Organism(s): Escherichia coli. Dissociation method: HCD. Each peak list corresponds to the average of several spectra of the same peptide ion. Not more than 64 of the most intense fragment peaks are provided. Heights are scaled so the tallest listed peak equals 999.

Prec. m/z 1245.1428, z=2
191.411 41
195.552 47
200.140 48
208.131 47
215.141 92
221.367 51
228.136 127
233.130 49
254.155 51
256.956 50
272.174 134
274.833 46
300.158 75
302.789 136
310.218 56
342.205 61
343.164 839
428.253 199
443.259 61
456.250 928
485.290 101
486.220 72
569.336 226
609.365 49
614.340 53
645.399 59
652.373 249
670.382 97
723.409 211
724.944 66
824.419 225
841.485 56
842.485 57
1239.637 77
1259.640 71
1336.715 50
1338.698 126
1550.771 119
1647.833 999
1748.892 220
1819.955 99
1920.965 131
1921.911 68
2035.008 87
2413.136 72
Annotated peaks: [(272.174, "y2"), (485.290, "y4"), (614.340, "y5"), (1239.637, "y10"), (1338.698, "y11"), (1550.771, "y13"), (1647.833, "y14"), (824.419, "y14++"), (1748.892, "y15"), (1819.955, "y16"), (1920.965, "y17"), (228.136, "b2"), (343.164, "b3"), (456.250, "b4"), (569.336, "b5"), (670.382, "b6"), (842.485, "b8"), (652.373, "b6-H2O"), (723.409, "b7-H2O"), (200.140, "a2"), (428.253, "a4"), (215.141, "int LT"), (342.205, "int LDI"), (443.259, "int DILT")]
Suggested sequence: [Carbamyl]-ALDILTATPPDVFNHNLENVPR
Match confidence: firm, 99%
Runners-up: none
Chemical formula: C110H173N31O35; Explained intensity: 81%; Backbone bonds with an ion: 13 of 21; Species: Escherichia coli